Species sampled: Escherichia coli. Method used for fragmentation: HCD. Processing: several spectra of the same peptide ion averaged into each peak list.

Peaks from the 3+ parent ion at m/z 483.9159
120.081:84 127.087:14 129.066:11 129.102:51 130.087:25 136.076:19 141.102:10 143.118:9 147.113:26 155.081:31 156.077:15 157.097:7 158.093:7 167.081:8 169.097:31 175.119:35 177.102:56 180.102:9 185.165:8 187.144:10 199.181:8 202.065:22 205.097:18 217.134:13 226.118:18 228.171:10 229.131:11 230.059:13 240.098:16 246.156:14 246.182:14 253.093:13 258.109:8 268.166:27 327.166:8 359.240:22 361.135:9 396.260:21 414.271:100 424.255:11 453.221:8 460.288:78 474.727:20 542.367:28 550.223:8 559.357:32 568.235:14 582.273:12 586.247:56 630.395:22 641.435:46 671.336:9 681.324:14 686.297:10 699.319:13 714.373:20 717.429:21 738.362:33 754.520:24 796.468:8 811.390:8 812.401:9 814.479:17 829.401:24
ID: GFEQSSPSAVTLAR
How sure: near certain
Modifications: none
Chemical formula: C62H100N18O22
Order not fixed by the main ion series: G1-F2, E3-S6
Ion assignments:
120.081 84 imm. F
127.087 14 ?
129.066 11 ?
129.102 51 ?
130.087 25 ?
136.076 19 ?
141.102 10 ?
143.118 9 ?
147.113 26 ?
155.081 31 ?
156.077 15 ?
157.097 7 ?
158.093 7 y1-NH3
167.081 8 ?
169.097 31 ?
175.119 35 y1
177.102 56 a2
180.102 9 ?
185.165 8 ?
187.144 10 ?
199.181 8 ?
202.065 22 ?
205.097 18 b2
217.134 13 ?
226.118 18 ?
228.171 10 ?
229.131 11 y2-NH3
230.059 13 ?
240.098 16 ?
246.156 14 y2
246.182 14 ?
253.093 13 ?
258.109 8 ?
268.166 27 ?
327.166 8 ?
359.240 22 y3
361.135 9 ?
396.260 21 ?
414.271 100 ?
424.255 11 ?
453.221 8 ?
460.288 78 y4
474.727 20 ?
542.367 28 ?
550.223 8 ?
559.357 32 y5
568.235 14 ?
582.273 12 ?
586.247 56 ?
630.395 22 y6
641.435 46 ?
671.336 9 ?
681.324 14 ?
686.297 10 ?
699.319 13 ?
714.373 20 ?
717.429 21 y7
738.362 33 ?
754.520 24 ?
796.468 8 y8-H2O
811.390 8 ?
812.401 9 ?
814.479 17 y8
829.401 24 ?